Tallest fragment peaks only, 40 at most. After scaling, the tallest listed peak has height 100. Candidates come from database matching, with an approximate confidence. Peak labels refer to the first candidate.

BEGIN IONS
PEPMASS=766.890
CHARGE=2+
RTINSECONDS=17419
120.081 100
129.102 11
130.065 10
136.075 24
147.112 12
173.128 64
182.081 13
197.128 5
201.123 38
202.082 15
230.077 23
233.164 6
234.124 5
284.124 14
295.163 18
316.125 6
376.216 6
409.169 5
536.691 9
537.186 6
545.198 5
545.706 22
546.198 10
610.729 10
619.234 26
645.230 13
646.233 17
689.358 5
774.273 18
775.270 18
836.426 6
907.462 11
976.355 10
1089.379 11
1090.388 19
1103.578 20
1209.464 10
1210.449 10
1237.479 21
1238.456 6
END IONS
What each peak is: y1+ +K at 147.112, y6+ at 689.358, y7+ +F at 836.426, y8+ +A at 907.462, y10+ +PV at 1103.578, b2+ +SI at 201.123, y1-H2O+ at 129.102, a2+ at 173.128, imm(F) at 120.081
Peptide: SINDPVAFWGDIAK
Match probability: 0.90
Modifications: none; Elemental formula: C71H105N17O21; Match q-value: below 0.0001; Source protein: Acetyl-coenzyme A synthetase (TRIADDRAFT_27464, B3S2N4); Observed mass: 1531.765 Da; Stretches of unproven order: S1-I2, N3-D4, P5-V6, W9-A13

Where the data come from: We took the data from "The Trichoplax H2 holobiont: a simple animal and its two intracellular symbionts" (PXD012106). The biological source of the sample is Trichoplax sp. H2. Digestion was done with trypsin. Instrument and fragmentation method: Q Exactive, HCD.